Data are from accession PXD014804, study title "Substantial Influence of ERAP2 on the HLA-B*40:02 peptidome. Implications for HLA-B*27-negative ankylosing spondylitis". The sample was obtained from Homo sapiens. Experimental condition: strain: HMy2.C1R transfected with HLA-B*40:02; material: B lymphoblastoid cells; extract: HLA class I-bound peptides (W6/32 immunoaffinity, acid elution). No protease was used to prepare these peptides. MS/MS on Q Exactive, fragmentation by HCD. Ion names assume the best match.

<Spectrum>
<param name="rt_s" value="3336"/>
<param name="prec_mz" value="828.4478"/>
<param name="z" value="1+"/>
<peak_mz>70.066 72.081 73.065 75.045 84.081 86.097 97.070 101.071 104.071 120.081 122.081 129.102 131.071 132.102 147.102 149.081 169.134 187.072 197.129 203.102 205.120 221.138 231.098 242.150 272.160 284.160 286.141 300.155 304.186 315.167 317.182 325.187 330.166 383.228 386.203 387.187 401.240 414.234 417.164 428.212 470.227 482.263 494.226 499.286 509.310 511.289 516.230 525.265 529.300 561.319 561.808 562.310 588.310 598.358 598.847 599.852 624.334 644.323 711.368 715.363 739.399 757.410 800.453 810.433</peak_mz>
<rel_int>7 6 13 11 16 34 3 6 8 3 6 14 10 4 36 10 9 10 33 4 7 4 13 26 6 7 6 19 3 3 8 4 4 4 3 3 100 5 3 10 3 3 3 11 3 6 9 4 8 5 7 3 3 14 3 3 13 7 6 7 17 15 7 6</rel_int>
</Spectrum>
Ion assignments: y4+ at 401.240; Imm-L/I at 86.097; b3+ at 300.155; b6+ at 624.334; b2+ at 187.072; b4+ at 428.212; y5+ at 529.300; Imm-P at 70.066; int. PVS at 284.160; y2+ at 205.120; Imm-V at 72.081; b7+ at 711.368; Imm-Q at 101.071; prec-H2O+ at 810.433; y5-H2O+ at 511.289; a3+ at 272.160; b5+ at 525.265; int. QPV at 325.187; y4-H2O+ at 383.228; y3+ at 304.186
Best match: GEIQPVSV (99%)
Modified residues: none
Elemental formula: C36H61N9O13
Calculated monoisotopic mass: 827.4389 Da
Mass error: +2.0 ppm
Intensity explained: 41%
Bond coverage: 6 of 7
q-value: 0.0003
From protein: 10 kDa heat shock protein, mitochondrial (HSPE1, P61604)
Observed mass: 827.441 Da
Order not fixed by the main ion series: G1-E2